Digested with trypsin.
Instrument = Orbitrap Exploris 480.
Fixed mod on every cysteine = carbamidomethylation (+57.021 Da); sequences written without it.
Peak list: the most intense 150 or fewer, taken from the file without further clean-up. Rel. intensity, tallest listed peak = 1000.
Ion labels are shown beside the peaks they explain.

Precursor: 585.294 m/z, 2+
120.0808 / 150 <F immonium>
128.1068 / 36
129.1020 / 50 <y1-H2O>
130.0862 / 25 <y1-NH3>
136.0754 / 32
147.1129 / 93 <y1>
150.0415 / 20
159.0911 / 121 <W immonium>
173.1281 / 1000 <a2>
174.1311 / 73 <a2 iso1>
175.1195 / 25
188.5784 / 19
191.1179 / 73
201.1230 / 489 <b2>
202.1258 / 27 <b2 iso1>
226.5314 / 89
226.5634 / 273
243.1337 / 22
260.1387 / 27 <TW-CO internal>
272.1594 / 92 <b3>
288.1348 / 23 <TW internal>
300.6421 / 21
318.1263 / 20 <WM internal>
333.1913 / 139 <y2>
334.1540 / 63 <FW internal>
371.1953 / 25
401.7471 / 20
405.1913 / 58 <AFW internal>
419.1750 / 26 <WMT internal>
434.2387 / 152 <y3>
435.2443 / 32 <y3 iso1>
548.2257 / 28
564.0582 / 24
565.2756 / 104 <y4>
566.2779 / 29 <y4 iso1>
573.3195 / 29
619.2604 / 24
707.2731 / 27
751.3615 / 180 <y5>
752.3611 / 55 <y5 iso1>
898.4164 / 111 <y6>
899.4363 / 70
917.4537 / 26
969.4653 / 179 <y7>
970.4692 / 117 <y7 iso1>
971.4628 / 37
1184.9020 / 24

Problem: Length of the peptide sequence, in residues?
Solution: 9 residues in total.

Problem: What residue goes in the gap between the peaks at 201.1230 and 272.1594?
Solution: The observed gap, 71.0364, agrees with the residue mass of alanine (A), 71.0371.

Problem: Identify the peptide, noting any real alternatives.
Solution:
1) SLAFWMTWK (confident, 99%)

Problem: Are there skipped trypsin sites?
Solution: No, none.

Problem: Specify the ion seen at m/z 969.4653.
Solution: Identity of m/z 969.4653: y7 - the last 7 residues (AFWMTWK), charge 1+.

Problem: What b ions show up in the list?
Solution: b2 and b3.